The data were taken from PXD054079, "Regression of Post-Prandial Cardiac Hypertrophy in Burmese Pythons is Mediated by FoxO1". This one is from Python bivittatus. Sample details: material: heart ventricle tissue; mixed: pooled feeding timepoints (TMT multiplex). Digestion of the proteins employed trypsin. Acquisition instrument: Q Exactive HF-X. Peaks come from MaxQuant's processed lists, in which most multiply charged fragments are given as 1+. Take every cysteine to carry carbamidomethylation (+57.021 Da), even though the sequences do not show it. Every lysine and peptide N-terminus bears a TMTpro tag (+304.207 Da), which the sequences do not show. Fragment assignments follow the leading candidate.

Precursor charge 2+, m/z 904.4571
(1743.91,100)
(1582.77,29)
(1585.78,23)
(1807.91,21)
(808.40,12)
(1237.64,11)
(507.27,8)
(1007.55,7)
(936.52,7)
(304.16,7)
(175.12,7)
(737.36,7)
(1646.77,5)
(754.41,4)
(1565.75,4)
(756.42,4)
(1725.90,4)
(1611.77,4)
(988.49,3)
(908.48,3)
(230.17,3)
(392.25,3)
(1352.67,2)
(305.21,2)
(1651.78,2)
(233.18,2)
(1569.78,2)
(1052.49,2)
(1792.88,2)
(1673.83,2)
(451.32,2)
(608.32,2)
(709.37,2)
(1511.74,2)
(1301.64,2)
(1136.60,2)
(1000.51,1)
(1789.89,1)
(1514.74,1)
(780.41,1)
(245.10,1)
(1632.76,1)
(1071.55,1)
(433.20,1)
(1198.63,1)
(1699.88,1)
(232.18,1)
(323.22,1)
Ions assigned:
  175.12 y(1)
  304.16 y(2)
  433.20 y(3)
  756.42 y(6)
  1000.51 y(8)
  1071.55 y(9)
  1301.64 y(11)
  392.25 b(1)
  507.27 b(2)
  608.32 b(3)
  737.36 b(4)
  808.40 b(5)
  1052.49 b(7)
  936.52 y(8)-CH4SO
  1007.55 y(9)-CH4SO
  1136.60 y(10)-CH4SO
  1237.64 y(11)-CH4SO
  1352.67 y(12)-CH4SO
  988.49 b(7)-CH4SO
  1198.63 b(9)-CH4SO
  709.37 a(4)
  780.41 a(5)
  1807.91 p
  305.21 cleaved tag
Top hit: SDTEAPM(ox)PLIEER
Confidence in the match: 99%
Modifications: oxidation on M7
Matched intensity: 37%
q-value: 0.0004
From protein: Queuosine 5'-phosphate N-glycosylase/hydrolase (CUNH9orf64, A0A9F2WFL8)
Residues: 136-148
Stretches of unproven order: P6-M7, P8-I10